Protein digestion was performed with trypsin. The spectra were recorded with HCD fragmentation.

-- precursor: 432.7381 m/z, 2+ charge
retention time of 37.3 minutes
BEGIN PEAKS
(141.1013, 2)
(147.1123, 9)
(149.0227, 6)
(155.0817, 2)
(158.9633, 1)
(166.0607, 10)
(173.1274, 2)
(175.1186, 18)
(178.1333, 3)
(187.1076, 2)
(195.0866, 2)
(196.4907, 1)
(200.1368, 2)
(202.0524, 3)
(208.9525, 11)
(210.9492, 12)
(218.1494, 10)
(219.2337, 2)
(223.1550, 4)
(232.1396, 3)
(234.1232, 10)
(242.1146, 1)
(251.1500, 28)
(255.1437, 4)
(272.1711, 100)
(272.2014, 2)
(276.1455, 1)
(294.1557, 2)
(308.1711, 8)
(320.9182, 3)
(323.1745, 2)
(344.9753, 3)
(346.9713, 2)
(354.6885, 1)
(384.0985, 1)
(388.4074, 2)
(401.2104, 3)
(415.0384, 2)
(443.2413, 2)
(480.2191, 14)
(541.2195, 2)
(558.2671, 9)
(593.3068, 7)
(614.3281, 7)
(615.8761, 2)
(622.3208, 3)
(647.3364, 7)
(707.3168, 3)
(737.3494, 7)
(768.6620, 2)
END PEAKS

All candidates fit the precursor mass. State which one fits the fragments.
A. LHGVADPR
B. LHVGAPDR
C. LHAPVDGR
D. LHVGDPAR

Best fit: A
Counting the matched b and y ions gives 6 for A, 3 for B, 4 for C and 3 for D.

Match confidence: 98%
What each peak is: 272.1711: y2 | 251.1500: b2 | 175.1186: y1 | 308.1711: b3 | 614.3281: y6 | 593.3068: b6 | 223.1550: a2 | 255.1437: y2-NH3 | 195.0866: internal HG | 294.1557: internal HGV